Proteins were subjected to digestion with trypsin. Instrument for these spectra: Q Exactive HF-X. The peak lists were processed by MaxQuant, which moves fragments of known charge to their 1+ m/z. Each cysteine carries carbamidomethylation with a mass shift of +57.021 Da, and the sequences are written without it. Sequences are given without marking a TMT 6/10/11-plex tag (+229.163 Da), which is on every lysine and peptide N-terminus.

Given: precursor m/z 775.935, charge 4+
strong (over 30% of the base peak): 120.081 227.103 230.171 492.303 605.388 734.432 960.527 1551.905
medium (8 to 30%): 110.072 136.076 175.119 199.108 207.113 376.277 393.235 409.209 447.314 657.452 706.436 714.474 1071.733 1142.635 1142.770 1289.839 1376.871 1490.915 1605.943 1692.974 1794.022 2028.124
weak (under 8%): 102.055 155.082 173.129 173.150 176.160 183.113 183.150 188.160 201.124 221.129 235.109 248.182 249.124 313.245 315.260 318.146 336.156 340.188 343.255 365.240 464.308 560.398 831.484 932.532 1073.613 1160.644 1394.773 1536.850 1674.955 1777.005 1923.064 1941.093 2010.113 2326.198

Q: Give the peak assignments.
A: [(102.055, "imm(E)"), (120.081, "imm(F)"), (136.076, "imm(Y)"), (155.082, "int(GP)"), (173.129, "int(IS-CO)"), (183.113, "int(IS-H2O)"), (199.108, "int(EP-CO)"), (201.124, "int(IS)"), (207.113, "int(SF-CO)"), (221.129, "int(FT-CO)"), (227.103, "int(EP)"), (230.171, "tag ion"), (235.109, "int(SF)"), (249.124, "int(FT)"), (318.146, "int(SFT-H2O)"), (336.156, "int(SFT)"), (340.188, "int(LEP)"), (365.240, "a1"), (376.277, "y1"), (393.235, "b1"), (447.314, "y2"), (464.308, "a2"), (492.303, "b2"), (560.398, "y3"), (605.388, "b3"), (657.452, "y4"), (706.436, "a4"), (714.474, "y5"), (734.432, "b4"), (831.484, "b5"), (932.532, "a6"), (960.527, "b6"), (1071.733, "y6"), (1073.613, "b7"), (1142.635, "b8-H2O"), (1142.770, "y7"), (1160.644, "b8"), (1289.839, "y8"), (1376.871, "y9"), (1490.915, "y10"), (1605.943, "y11"), (1674.955, "y12-H2O"), (1692.974, "y12"), (1777.005, "y13-NH3"), (1794.022, "y13"), (1923.064, "y14-H2O"), (1941.093, "y14"), (2010.113, "y15-H2O"), (2028.124, "y15")]

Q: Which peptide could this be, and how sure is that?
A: YVLEPEISFTSDNSFAKGPIAK
Match probability: 0.99